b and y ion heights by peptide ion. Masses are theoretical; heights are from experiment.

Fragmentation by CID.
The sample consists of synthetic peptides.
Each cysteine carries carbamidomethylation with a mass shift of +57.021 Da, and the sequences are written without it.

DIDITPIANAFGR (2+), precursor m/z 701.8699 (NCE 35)
229.118 4 b(2)
232.140 2 y(2)
344.145 19 b(3)
379.209 3 y(3)
423.235 3 y(8)^2
450.246 3 y(4)
457.229 16 b(4)
473.759 3 y(9)^2
530.301 6 y(10)^2
558.277 46 b(5)
564.289 5 y(5)
587.814 9 y(11)^2
635.326 6 y(6)
748.410 1 y(7)
768.414 3 b(7)
839.451 4 b(8)
845.463 100 y(8)
946.510 56 y(9)
953.494 2 b(9)
1024.531 3 b(10)
1059.595 4 y(10)
1171.599 3 b(11)
1174.621 5 y(11)

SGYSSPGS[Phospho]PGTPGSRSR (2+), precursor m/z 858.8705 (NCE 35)
262.151 2 y(2)
308.124 3 b(3)
418.252 2 y(3)
457.744 17 y(9)^2
482.188 3 b(5)
562.306 4 y(5)
569.754 24 y(11)^2
579.241 3 b(6)
618.280 24 y(12)^2
636.262 3 b(7)
659.358 84 y(6)
661.796 6 y(13)^2
705.312 54 y(14)^2
760.406 19 y(7)
786.844 10 y(15)^2
803.261 10 b(8)
815.354 2 y(16)^2
817.427 4 y(8)
900.313 4 b(9)
914.480 100 y(9)
1058.383 6 b(11)
1081.479 1 y(10)
1138.500 3 y(11)
1235.553 7 y(12)
1322.585 1 y(13)
1455.590 4 b(15)

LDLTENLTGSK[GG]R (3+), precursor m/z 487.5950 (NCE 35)
229.118 22 b(2)
252.648 1 y(3)^2
281.159 4 y(4)^2
331.683 12 y(5)^2
342.202 5 b(3)
388.225 3 y(6)^2
417.257 2 y(2)
443.250 4 b(4)
445.246 4 y(7)^2
504.289 3 y(3)
509.767 12 y(8)^2
560.291 42 y(9)^2
561.310 27 y(4)
572.293 1 b(5)
616.833 100 y(10)^2
662.358 15 y(5)
674.347 23 y(11)^2
686.336 7 b(6)
799.420 4 b(7)

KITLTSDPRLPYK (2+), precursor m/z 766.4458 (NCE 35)
343.234 1 b(3)
407.229 3 y(3)
456.318 2 b(4)
520.313 2 y(4)
557.366 6 b(5)
595.332 1 y(10)^2
611.861 2 b(11)^2
644.398 3 b(6)
645.856 37 y(11)^2
693.393 6 b(12)^2
702.398 15 y(12)^2
759.425 29 b(7)
773.467 100 y(6)
888.494 2 y(7)
975.526 4 y(8)
1012.579 2 b(9)
1076.573 8 y(9)
1125.663 4 b(10)
1189.658 3 y(10)
1290.705 6 y(11)
1385.779 1 b(12)
1403.789 2 y(12)

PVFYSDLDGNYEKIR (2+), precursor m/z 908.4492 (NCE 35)
288.203 2 y(2)
344.197 12 b(3)
416.298 10 y(3)
507.260 7 b(4)
545.341 8 y(4)
594.292 7 b(5)
611.807 2 y(10)^2
655.323 8 y(11)^2
708.404 11 y(5)
709.319 25 b(6)
736.854 9 y(12)^2
810.389 100 y(13)^2
821.393 2 b(14)^2
822.403 14 b(7)
859.923 12 y(14)^2
879.468 98 y(7)
937.430 41 b(8)
994.495 46 y(8)
1107.579 43 y(9)
1108.495 24 b(10)
1222.606 26 y(10)
1271.558 2 b(11)
1309.638 43 y(11)
1400.600 5 b(12)
1472.702 22 y(12)
1528.695 3 b(13)
1619.770 10 y(13)
1641.780 7 b(14)

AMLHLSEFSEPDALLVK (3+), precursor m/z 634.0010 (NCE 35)
246.181 2 y(2)
359.265 3 y(3)
378.237 55 y(7)^2
442.758 3 y(8)^2
453.228 1 b(4)
465.231 4 b(8)^2
472.349 2 y(4)
486.274 4 y(9)^2
508.747 7 b(9)^2
543.386 5 y(5)
559.808 11 y(10)^2
566.312 2 b(5)
573.268 57 b(10)^2
621.795 17 b(11)^2
624.330 3 y(11)^2
653.344 2 b(6)
658.413 5 y(6)
679.308 2 b(12)^2
714.827 3 b(13)^2
755.466 100 y(7)
771.369 5 b(14)^2
782.387 7 b(7)
827.911 3 b(15)^2
849.459 2 y(15)^2
877.445 8 b(16)^2
884.509 6 y(8)
929.455 9 b(8)
971.541 5 y(9)
1016.487 6 b(9)
1145.530 16 b(10)

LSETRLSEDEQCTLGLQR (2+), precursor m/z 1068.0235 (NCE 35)
416.262 1 y(3)
473.283 6 y(4)
586.367 4 y(5)
587.315 6 b(5)
687.415 5 y(6)
700.399 2 b(6)
787.431 2 b(7)
831.886 2 b(14)^2
847.445 6 y(7)
852.920 2 y(14)^2
903.444 86 y(15)^2
916.473 12 b(8)
967.965 4 y(16)^2
975.504 20 y(8)
1011.481 2 y(17)^2
1031.500 100 b(9)
1104.547 88 y(9)
1160.543 13 b(10)
1219.574 21 y(10)
1288.602 4 b(11)
1348.616 6 y(11)
1435.648 12 y(12)
1448.632 3 b(12)
1548.732 11 y(13)
1549.680 7 b(13)
1662.764 5 b(14)
1719.785 2 b(15)
1832.870 3 b(16)
1960.928 5 b(17)

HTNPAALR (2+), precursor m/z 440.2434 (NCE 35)
175.119 6 y(1)
239.114 53 b(2)
264.169 2 y(5)^2
288.203 2 y(2)
353.157 7 b(3)
359.240 2 y(3)
430.277 2 y(4)
521.247 2 b(5)
527.330 55 y(5)
592.284 3 b(6)
641.373 100 y(6)
705.368 4 b(7)
742.421 53 y(7)

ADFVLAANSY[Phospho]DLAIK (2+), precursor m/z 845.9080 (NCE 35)
260.197 4 y(2)
331.234 9 y(3)
334.140 12 b(3)
433.208 19 b(4)
444.318 4 y(4)
502.228 4 y(8)^2
546.292 34 b(5)
559.345 7 y(5)
573.266 4 y(10)^2
617.329 49 b(6)
629.808 8 y(11)^2
679.342 11 y(12)^2
688.366 54 b(7)
752.876 9 y(13)^2
802.409 42 b(8)
810.389 6 y(14)^2
889.441 42 b(9)
1003.450 87 y(8)
1074.487 99 y(9)
1132.471 4 b(10)
1145.524 100 y(10)
1247.498 5 b(11)
1258.608 47 y(11)
1357.676 3 y(12)
1360.582 14 b(12)
1431.619 18 b(13)
1544.703 20 b(14)

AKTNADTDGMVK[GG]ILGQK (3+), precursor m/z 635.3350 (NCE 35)
200.139 15 b(2)
208.119 1 b(4)^2
223.142 1 y(4)^2
243.637 6 b(5)^2
275.171 6 y(2)
279.684 1 y(5)^2
301.187 4 b(3)
332.193 66 y(3)
351.674 2 b(7)^2
400.753 25 y(6)^2
409.188 2 b(8)^2
415.230 6 b(4)
437.699 3 b(9)^2
445.277 60 y(4)
450.287 35 y(7)^2
486.267 12 b(5)
503.219 12 b(10)^2
515.807 12 y(8)^2
544.318 41 y(9)^2
552.753 6 b(11)^2
558.361 70 y(5)
601.294 32 b(6)
601.832 17 y(10)^2
652.356 27 y(11)^2
673.822 30 b(12)^2
702.342 10 b(7)
709.869 19 y(12)^2
730.364 30 b(13)^2
745.388 21 y(13)^2
786.906 67 b(14)^2
800.499 89 y(6)
802.409 46 y(14)^2
815.417 24 b(15)^2
817.369 32 b(8)
852.933 100 y(15)^2
874.390 13 b(9)
879.446 39 b(16)^2
899.567 26 y(7)
916.980 2 y(16)^2
1005.431 38 b(10)
1030.608 3 y(8)
1087.629 12 y(9)
1104.499 31 b(11)
1202.656 2 y(10)
1303.704 1 y(11)

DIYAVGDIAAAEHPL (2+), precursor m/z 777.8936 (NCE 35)
229.118 9 b(2)
366.214 45 y(3)
392.182 10 b(3)
463.219 30 b(4)
495.256 17 y(4)
562.287 33 b(5)
566.293 72 y(5)
582.306 2 y(12)^2
619.309 12 b(6)
637.330 59 y(6)
663.820 29 b(13)^2
708.367 40 y(7)
712.346 16 b(14)^2
720.380 1 y(14)^2
734.336 8 b(7)
821.452 9 y(8)
847.420 32 b(8)
918.457 54 b(9)
936.479 17 y(9)
989.494 65 b(10)
993.500 100 y(10)
1060.531 27 b(11)
1092.568 21 y(11)
1163.605 11 y(12)
1189.573 97 b(12)
1326.632 43 b(13)

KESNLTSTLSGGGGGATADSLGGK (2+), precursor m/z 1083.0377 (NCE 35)
374.240 6 y(4)
459.220 2 b(4)
461.272 40 y(5)
495.746 4 y(12)^2
524.257 2 y(13)^2
572.304 5 b(5)
576.299 15 y(6)
596.284 2 y(15)^2
616.810 6 b(13)^2
645.320 2 b(14)^2
647.336 17 y(7)
652.826 3 y(16)^2
673.352 8 b(6)
703.350 1 y(17)^2
748.384 19 y(8)
760.384 15 b(7)
795.392 3 b(18)^2
797.389 7 y(19)^2
819.421 11 y(9)
852.905 5 b(19)^2
861.431 14 b(8)
876.442 18 y(10)
896.421 4 b(20)^2
910.953 7 y(21)^2
933.464 19 y(11)
952.963 1 b(21)^2
954.469 8 y(22)^2
974.515 38 b(9)
981.474 6 b(22)^2
990.485 33 y(12)
1009.985 13 b(23)^2
1018.990 41 y(23)^2
1047.506 36 y(13)
1061.547 45 b(10)
1104.528 42 y(14)
1118.569 6 b(11)
1175.590 8 b(12)
1191.560 100 y(15)
1232.612 14 b(13)
1289.633 7 b(14)
1304.644 36 y(16)
1346.655 3 b(15)
1405.692 23 y(17)
1417.692 16 b(16)
1492.724 44 y(18)
1518.740 6 b(17)
1589.777 14 b(18)
1593.771 35 y(19)
1704.803 45 b(19)
1706.856 8 y(20)
1791.836 2 b(20)
1820.898 2 y(21)
1904.920 10 b(21)
1907.931 5 y(22)
1961.941 1 b(22)

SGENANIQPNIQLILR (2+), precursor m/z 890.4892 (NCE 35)
288.203 2 y(2)
401.287 2 y(3)
459.183 3 b(5)
514.371 4 y(4)
573.226 2 b(6)
642.430 10 y(5)
686.310 19 b(7)
755.514 2 y(6)
814.369 20 b(8)
869.557 2 y(7)
966.609 100 y(8)
1094.668 69 y(9)
1138.549 4 b(11)
1207.752 11 y(10)
1266.607 2 b(12)
1321.795 9 y(11)
1379.691 3 b(13)
1392.832 2 y(12)
1492.775 3 b(14)
1605.859 2 b(15)

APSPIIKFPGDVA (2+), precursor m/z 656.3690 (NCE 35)
189.123 1 y(2)
256.129 14 b(3)
353.182 3 b(4)
367.198 2 y(7)^2
427.760 1 b(8)^2
458.225 26 y(5)
466.266 11 b(5)
476.287 2 b(9)^2
480.282 4 y(9)^2
504.797 5 b(10)^2
528.808 55 y(10)^2
562.311 39 b(11)^2
572.324 34 y(11)^2
579.350 30 b(6)
605.293 20 y(6)
611.845 100 b(12)^2
620.850 50 y(12)^2
707.445 11 b(7)
733.388 40 y(7)
846.472 43 y(8)
854.513 29 b(8)
951.566 2 b(9)
959.556 11 y(9)
1008.588 3 b(10)
1056.609 56 y(10)
1123.615 10 b(11)
1143.641 26 y(11)